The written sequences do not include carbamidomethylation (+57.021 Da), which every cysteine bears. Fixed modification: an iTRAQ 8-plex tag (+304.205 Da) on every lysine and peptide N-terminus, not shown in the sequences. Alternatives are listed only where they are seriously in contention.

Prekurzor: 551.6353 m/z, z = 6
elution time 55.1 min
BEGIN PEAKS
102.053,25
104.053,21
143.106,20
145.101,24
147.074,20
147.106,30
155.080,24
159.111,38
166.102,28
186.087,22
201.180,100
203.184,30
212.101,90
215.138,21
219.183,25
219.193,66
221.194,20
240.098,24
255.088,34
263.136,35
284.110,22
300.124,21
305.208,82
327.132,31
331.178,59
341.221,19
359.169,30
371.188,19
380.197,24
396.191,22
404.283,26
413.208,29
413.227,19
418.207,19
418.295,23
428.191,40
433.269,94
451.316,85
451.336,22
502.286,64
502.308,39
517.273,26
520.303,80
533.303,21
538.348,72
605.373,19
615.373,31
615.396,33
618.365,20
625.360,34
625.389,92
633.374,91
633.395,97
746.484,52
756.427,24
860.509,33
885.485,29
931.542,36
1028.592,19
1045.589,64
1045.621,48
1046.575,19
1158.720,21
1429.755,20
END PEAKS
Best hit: QSLINAGGIIEQSFLPGGFSVEMSSK
Estimated probability: 90%
Mods: only the fixed ones; Chemical formula: C133[13C]14H238N36[15N]2O45S; Calculated monoisotopic mass: 3303.7634 Da; Error: +1.4 ppm; Matched intensity: 41%; Bond coverage: 12 of 25; Order not fixed by the main ion series: I9-L15, P16-E22
Peak assignments:
451.316 → y1 +K
538.348 → y2 +S
625.389 → y3 +S
756.427 → y4 +M
1429.755 → y11
433.269 → b1 +Q
520.303 → b2 +S
633.395 → b3 +L
746.484 → b4 +I
860.509 → b5 +N
931.542 → b6 +A
1045.589 → b8 +GG
502.286 → b2-H2O
615.373 → b3-H2O
186.087 → internal AGG
212.101 → internal PGG
359.169 → internal PGGF
104.053 → immonium M

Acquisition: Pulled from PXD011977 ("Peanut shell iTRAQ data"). Species of origin: Arachis hypogaea. Recorded for this sample: run type: fraction series; material: shell; extract: high-pH reversed-phase peptide fraction; itraq channels: mixed treatment conditions. The enzyme used for digestion was trypsin. Data were collected on TripleTOF 5600.